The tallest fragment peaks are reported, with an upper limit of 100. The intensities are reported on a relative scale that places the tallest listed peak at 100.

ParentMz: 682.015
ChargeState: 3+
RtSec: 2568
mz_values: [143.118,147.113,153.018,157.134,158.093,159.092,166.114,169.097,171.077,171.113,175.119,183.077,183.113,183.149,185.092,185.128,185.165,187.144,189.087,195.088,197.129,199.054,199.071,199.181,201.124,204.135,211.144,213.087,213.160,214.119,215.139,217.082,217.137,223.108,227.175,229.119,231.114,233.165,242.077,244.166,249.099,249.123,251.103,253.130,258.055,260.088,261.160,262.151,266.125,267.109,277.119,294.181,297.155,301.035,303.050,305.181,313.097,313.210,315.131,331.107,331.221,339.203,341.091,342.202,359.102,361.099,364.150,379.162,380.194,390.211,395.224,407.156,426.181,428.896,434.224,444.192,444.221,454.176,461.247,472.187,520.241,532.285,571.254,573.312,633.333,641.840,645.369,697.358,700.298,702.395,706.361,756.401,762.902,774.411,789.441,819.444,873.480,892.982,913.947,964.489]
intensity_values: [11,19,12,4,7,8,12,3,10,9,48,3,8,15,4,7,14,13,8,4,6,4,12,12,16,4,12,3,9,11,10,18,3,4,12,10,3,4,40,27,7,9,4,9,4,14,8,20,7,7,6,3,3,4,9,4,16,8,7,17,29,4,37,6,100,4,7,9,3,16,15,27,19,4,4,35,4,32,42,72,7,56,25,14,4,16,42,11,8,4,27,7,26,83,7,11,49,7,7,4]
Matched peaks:
y1	175.119
y2	331.221
y2(2+)	166.114
y6	789.441
y6(2+)	395.224
y10(2+)	573.312
y11(2+)	641.840
y12(2+)	706.361
y13(2+)	762.902
y14(2+)	819.444
y15(2+)	892.982
b2	260.088
b3	407.156
b4	520.241
y1-NH3	158.093
y2-H2O	313.210
y7-NH3(2+)	444.221
y12-H2O(2+)	697.358
b2-H2O	242.077
a3	379.162
internal-HGA	266.125
internal-LEH	380.194
Ranking:
1. [Carbamyl]-SEFLLEHGAIDMIVDRR (very weak, 30%)
2. [Carbamyl]-SEFLIEHGAIDMIVDRR (very weak, 30%)
3. [Carbamyl]-SEFLLEHGALDMIVDRR (very weak, 30%)
The sequence fits with Ile and with Leu.
Precursor neutral mass: 2043.023 Da

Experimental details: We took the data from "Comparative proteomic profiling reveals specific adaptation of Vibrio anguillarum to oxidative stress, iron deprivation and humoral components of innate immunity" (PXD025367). Sample from Vibrio anguillarum. The proteins had been digested by trypsin. Fragmentation was carried out by HCD, with Q Exactive as the instrument.